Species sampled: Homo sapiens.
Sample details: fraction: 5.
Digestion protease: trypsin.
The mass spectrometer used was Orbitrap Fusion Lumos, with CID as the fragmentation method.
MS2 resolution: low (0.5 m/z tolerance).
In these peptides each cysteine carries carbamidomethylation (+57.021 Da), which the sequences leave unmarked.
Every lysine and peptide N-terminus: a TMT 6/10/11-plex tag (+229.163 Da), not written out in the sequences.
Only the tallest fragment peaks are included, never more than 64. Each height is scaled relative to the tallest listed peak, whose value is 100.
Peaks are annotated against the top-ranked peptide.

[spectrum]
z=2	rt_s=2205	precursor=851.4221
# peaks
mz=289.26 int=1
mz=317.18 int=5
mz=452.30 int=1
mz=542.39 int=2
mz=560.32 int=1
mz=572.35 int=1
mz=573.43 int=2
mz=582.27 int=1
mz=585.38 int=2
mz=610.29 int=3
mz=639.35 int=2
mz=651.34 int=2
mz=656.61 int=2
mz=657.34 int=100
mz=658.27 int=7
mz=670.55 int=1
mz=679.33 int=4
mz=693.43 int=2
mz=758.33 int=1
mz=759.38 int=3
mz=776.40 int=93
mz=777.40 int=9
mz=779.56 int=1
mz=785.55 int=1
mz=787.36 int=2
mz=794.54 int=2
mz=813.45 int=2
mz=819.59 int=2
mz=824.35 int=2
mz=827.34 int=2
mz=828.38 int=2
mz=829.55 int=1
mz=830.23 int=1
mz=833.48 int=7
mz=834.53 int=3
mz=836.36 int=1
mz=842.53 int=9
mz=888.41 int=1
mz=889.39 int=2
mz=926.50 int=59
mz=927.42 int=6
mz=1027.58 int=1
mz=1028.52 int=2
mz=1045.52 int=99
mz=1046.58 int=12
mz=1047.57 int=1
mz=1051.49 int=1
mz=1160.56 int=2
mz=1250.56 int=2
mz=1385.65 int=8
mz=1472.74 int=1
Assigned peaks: 679.33 (y(5)); 776.40 (y(6) +P); 1045.52 (y(9) +PGD); 693.43 (y(12)^2 +PQD); 317.18 (b(1) +S); 657.34 (b(4) +PQD); 926.50 (b(7) +PGD); 759.38 (y(6)-17); 639.35 (b(4)-18); 842.53 (parent-18^2); 658.27 (b(4) M+1); 777.40 (y(6) M+1); 927.42 (b(7) M+1); 1046.58 (y(9) M+1)
Peptide: SPQDPGDPVQYNR
Match confidence: almost certain, 99%
Chemical formula: C70[13C]4H113N20[15N]O25; Precursor mass error: -1.4 ppm; Cleavages seen: 4 of 12; Protein: Melanophilin (MLPH, Q9BV36); Protein's organism: Homo sapiens; Observed mass: 1700.830 Da; Residues the ladder does not order: P2-D4, P5-D7, V9-R13